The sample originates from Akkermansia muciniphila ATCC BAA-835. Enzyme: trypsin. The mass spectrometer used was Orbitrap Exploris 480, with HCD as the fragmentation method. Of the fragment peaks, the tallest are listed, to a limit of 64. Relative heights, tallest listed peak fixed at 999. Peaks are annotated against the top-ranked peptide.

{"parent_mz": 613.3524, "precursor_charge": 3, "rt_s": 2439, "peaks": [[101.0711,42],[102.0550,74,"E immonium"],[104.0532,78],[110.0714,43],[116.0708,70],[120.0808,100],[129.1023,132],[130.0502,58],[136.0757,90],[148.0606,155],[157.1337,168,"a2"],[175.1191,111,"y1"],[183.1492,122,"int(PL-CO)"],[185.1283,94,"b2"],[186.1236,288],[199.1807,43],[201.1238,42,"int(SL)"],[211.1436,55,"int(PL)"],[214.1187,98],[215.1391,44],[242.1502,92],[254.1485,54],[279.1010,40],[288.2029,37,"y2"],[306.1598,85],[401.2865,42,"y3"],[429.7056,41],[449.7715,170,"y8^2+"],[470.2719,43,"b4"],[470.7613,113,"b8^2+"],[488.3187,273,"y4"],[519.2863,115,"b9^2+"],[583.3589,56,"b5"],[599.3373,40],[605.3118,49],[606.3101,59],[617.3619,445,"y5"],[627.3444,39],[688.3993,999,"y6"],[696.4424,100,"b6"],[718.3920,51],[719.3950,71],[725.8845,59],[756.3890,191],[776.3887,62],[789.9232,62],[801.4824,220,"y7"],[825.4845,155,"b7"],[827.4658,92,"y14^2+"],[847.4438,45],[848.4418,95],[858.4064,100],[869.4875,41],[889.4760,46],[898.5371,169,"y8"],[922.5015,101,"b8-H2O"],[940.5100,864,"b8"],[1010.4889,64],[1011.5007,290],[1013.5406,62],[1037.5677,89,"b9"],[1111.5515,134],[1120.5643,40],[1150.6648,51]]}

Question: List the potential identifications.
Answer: AIERLLEDPLAESLLR, 99%

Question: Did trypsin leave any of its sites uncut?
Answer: missed=1; after R4.